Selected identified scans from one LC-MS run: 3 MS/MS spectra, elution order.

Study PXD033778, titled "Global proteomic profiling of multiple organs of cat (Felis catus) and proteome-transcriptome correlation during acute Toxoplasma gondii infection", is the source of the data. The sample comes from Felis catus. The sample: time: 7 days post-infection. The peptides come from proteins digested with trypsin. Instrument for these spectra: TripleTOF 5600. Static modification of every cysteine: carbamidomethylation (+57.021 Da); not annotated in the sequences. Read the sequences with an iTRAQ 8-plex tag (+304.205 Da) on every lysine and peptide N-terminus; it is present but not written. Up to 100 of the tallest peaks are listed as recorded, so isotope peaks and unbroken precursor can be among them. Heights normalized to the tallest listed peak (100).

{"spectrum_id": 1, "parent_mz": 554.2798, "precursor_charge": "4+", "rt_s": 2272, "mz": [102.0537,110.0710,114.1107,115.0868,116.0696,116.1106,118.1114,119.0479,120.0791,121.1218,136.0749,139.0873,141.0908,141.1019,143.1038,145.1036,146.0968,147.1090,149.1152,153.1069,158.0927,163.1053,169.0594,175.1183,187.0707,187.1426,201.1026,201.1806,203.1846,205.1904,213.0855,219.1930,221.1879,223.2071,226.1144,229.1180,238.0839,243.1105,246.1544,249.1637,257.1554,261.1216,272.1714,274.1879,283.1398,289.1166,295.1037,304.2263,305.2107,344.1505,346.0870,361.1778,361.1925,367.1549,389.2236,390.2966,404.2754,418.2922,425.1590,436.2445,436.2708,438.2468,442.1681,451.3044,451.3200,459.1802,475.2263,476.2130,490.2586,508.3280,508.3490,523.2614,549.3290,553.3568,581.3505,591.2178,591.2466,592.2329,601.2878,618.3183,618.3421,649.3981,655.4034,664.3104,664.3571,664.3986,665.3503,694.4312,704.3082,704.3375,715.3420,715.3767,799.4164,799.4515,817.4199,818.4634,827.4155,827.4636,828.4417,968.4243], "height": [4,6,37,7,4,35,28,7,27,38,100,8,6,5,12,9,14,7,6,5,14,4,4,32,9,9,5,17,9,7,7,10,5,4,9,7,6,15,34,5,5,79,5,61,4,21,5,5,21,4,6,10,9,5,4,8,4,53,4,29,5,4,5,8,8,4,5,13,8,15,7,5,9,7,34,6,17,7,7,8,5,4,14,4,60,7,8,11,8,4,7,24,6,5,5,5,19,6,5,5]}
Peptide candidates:
1. MLDYLQGSGETPQTDVR, 99%
Fragment annotation: 175.1183 (y(1)) | 274.1879 (y(2)) | 490.2586 (y(4)) | 618.3183 (y(5)) | 715.3767 (y(6)) | 436.2445 (b(1)) | 549.3290 (b(2)) | 664.3571 (b(3)) | 827.4155 (b(4)) | 158.0927 (y(1)-NH3) | 257.1554 (y(2)-NH3) | 601.2878 (y(5)-NH3) | 102.0537 (E immonium) | 136.0749 (Y immonium) | 305.2107 (tag ion) | 114.1107 (tag reporter) | 116.1106 (tag reporter) | 118.1114 (tag reporter) | 121.1218 (tag reporter)

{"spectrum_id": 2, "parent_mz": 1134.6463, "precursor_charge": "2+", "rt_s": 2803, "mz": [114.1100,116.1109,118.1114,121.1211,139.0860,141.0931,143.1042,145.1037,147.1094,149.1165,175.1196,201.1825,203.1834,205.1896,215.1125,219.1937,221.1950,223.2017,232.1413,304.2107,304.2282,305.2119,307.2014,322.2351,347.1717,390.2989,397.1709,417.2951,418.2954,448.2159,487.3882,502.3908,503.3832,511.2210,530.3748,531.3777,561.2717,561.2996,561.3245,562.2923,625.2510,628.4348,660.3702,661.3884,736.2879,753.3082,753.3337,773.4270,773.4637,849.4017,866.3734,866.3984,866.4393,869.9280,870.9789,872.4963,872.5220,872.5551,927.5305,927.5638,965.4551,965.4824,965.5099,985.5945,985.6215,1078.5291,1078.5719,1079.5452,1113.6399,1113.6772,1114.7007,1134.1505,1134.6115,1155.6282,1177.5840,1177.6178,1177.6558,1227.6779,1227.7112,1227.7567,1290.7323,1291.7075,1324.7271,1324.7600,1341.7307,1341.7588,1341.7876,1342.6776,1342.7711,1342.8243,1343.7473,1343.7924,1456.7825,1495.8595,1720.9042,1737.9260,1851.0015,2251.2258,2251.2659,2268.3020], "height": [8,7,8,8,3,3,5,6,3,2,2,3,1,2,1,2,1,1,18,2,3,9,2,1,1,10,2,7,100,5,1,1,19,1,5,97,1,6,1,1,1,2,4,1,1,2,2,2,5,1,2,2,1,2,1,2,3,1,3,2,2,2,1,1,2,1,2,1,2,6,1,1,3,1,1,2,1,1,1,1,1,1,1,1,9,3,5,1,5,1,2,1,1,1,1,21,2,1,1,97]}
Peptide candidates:
1. LLPPSDNNQIVLVITDGR, 99%
Fragment annotation: 175.1196 (y(1)) | 232.1413 (y(2)) | 347.1717 (y(3)) | 448.2159 (y(4)) | 561.2996 (y(5)) | 660.3702 (y(6)) | 773.4637 (y(7)) | 872.5220 (y(8)) | 985.5945 (y(9)) | 1113.6772 (y(10)) | 1227.7112 (y(11)) | 1341.7588 (y(12)) | 1456.7825 (y(13)) | 1737.9260 (y(16)) | 1851.0015 (y(17)) | 418.2954 (b(1)) | 531.3777 (b(2)) | 628.4348 (b(3)) | 927.5305 (b(6)) | 1155.6282 (b(8)) | 1495.8595 (b(11)) | 215.1125 (y(2)-NH3) | 1324.7271 (y(12)-NH3) | 1720.9042 (y(16)-NH3) | 390.2989 (a(1)) | 503.3832 (a(2)) | 2268.3020 (prec) | 397.1709 (int PPSD) | 305.2119 (tag ion) | 114.1100 (tag reporter) | 116.1109 (tag reporter) | 118.1114 (tag reporter) | 121.1211 (tag reporter)

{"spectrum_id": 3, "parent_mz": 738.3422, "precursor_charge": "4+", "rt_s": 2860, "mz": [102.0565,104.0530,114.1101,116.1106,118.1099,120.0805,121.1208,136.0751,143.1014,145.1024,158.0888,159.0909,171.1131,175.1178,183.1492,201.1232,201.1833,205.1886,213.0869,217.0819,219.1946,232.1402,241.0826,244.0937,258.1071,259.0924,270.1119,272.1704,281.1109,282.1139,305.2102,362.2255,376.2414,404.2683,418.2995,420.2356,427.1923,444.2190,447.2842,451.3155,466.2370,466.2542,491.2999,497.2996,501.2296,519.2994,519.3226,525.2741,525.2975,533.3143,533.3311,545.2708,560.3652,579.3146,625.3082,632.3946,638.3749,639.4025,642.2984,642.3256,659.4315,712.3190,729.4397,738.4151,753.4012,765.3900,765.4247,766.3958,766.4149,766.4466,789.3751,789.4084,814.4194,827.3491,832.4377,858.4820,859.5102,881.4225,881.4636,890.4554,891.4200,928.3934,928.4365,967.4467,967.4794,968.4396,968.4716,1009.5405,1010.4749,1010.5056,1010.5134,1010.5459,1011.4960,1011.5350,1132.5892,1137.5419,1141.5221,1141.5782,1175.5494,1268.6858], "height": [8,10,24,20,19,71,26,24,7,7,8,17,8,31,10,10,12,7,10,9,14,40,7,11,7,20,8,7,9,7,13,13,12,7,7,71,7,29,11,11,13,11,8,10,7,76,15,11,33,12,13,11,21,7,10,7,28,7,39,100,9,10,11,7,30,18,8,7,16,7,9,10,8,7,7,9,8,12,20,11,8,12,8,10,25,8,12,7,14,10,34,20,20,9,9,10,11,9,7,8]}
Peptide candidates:
1. GYIDQEMEEALSSSSETFPTPDGR, 90%
Fragment annotation: 175.1178 (y(1)) | 232.1402 (y(2)) | 444.2190 (y(4)) | 545.2708 (y(5)) | 642.3256 (y(6)) | 789.3751 (y(7)) | 525.2975 (b(2)) | 638.3749 (b(3)) | 753.4012 (b(4)) | 881.4636 (b(5)) | 1010.5134 (b(6)) | 427.1923 (y(4)-NH3) | 501.2296 (y(9)-H2O^2+) | 1175.5494 (y(11)-H2O) | 497.2996 (a(2)) | 104.0530 (M immonium) | 136.0751 (Y immonium) | 305.2102 (tag ion) | 114.1101 (tag reporter) | 116.1106 (tag reporter) | 118.1099 (tag reporter) | 121.1208 (tag reporter)